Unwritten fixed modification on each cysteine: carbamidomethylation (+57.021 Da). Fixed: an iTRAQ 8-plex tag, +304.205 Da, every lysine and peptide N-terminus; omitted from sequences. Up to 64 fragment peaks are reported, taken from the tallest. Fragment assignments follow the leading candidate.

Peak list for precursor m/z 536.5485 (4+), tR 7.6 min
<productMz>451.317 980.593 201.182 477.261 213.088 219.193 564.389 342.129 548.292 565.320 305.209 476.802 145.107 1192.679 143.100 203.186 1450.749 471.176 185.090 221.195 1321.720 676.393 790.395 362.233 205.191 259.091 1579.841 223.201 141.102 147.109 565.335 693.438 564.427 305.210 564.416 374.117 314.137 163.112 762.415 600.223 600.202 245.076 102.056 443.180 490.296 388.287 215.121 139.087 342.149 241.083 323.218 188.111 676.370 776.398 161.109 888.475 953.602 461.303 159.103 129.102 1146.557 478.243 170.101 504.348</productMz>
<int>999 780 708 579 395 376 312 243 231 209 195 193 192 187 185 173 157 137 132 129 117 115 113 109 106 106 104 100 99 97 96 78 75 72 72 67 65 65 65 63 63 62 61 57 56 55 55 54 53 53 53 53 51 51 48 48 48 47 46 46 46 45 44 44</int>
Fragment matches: 451.317 y1; 693.438 y3; 362.233 b1; 477.261 b2; 548.292 b3; 980.593 b4; 1192.679 b6; 1321.720 b7; 1450.749 b8; 790.395 b9 2+; 342.129 internal PDE; 374.117 internal DEE; 102.056 imm E; 305.210 tag ion
Match: GDAKPDEEELK - confident
Elemental formula: C72[13C]21H155N22[15N]3O31
Error: -13.4 ppm
Matched intensity: 40%
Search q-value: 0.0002
Observed mass: 2142.165 Da

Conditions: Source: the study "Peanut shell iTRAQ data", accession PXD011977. The sample under study is from Arachis hypogaea. Digestion was done with trypsin. Acquired on TripleTOF 5600.